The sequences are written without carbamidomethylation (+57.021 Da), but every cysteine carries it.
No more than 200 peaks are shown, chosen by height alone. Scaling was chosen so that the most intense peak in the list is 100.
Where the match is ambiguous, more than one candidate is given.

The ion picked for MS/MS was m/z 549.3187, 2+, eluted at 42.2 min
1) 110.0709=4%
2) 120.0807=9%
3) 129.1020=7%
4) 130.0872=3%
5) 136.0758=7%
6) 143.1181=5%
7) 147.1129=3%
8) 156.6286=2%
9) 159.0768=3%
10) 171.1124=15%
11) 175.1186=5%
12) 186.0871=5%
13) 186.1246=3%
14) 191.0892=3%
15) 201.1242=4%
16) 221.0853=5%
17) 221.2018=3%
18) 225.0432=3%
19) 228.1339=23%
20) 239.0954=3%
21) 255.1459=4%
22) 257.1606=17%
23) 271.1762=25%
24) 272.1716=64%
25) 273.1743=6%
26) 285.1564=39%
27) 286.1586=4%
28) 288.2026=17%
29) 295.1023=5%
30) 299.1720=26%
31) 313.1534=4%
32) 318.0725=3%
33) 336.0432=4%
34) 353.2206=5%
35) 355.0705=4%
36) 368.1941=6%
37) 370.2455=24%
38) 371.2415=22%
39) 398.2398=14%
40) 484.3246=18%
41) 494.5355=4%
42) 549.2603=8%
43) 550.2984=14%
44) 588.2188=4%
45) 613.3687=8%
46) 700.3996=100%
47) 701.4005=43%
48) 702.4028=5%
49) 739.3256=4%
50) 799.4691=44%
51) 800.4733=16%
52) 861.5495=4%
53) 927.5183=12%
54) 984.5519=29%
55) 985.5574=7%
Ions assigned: 143.1181 a2; 171.1124 b2; 175.1186 y1; 186.0871 internal GGA; 228.1339 b3; 255.1459 y2-NH3; 271.1762 a4; 272.1716 y2; 273.1743 y2 isotope; 285.1564 internal GGAV; 286.1586 internal GGAV isotope; 299.1720 b4; 370.2455 a5; 371.2415 y3; 398.2398 b5; 484.3246 y4; 613.3687 y5; 700.3996 y6; 701.4005 y6 isotope; 702.4028 y6 2nd isotope; 799.4691 y7; 800.4733 y7 isotope; 927.5183 y9; 984.5519 y10; 985.5574 y10 isotope
Rank 1: IGGAVSELVPR
Match confidence: 0.99
Runners-up: none found
Modifications: none
Calculated monoisotopic mass: 1096.6241 Da
Error: -1.1 ppm
Share of listed intensity explained: 77%
Bonds covered: 10 of 10
Species: Homo sapiens
Measured neutral mass: 1096.623 Da
Stretches of unproven order: none

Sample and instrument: Biological source: Homo sapiens. Fragmentation by HCD.